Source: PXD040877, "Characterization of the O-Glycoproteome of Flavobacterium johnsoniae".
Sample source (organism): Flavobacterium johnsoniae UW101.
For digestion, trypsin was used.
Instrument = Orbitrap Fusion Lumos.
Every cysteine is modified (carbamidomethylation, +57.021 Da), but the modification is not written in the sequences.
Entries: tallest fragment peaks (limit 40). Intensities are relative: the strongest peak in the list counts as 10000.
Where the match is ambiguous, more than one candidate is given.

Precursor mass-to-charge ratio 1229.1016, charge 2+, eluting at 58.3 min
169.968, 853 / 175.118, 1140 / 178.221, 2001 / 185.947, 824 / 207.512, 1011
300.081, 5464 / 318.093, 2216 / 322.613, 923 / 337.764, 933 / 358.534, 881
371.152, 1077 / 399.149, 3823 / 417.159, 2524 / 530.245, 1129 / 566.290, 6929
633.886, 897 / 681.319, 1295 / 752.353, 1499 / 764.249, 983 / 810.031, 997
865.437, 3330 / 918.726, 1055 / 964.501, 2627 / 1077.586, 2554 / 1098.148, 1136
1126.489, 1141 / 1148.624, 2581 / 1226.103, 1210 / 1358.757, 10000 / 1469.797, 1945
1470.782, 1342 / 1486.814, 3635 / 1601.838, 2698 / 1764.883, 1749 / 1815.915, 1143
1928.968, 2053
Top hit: DDSVLYYDQPIALVIADTFE[Methyl]R - fairly confident
Modified residues: methylation on E20 | Formula: C112H169N25O37 | Calculated monoisotopic mass: 2456.2111 Da | Mass error: -9.1 ppm | Bond coverage: 15 of 20 | Species: Flavobacterium johnsoniae | Observed mass: 2456.189 Da | Residues whose order the peaks leave open: D1-S3, P10-I11, T18-E20
Fragment assignments:
mz,ion
175.118,y1
300.081,b3-H2O
318.093,b3
399.149,b4-H2O
417.159,b4
530.245,b5
566.290,y4
681.319,y5
752.353,y6
865.437,y7
964.501,y8
1077.586,y9
1148.624,y10
1358.757,y12
1469.797,y13-NH3
1486.814,y13
1601.838,y14
1764.883,y15